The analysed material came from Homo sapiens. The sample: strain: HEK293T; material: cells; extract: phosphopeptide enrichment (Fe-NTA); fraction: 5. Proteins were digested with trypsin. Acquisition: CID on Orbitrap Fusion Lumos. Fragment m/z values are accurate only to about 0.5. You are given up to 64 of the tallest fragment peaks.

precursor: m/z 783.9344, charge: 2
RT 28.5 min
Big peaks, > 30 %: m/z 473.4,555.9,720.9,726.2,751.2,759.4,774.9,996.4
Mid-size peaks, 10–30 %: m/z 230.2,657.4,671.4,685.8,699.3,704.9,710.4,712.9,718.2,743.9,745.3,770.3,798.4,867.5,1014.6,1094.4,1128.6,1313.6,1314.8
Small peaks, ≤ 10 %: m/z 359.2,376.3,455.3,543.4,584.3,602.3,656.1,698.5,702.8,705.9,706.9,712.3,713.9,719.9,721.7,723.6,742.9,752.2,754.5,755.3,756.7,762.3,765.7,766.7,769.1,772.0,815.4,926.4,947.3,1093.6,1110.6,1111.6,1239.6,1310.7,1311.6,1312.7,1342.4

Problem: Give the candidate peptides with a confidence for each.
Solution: (+229.16)-EALRVS(+79.97)EPK(+229.16) 99%

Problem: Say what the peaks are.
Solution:
376.3: y1
473.4: y2
602.3: y3
769.1: y4
543.4: b3
699.3: b4
798.4: b5
1094.4: b7
455.3: y2-18
584.3: y3-18
671.4: y4-98
770.3: y5-98
926.4: y6-98
1110.6: y8-98
555.9: y8-98^2
867.5: b6-98
947.3: b6-18
996.4: b7-98
1093.6: b8-98
774.9: precursor-18^2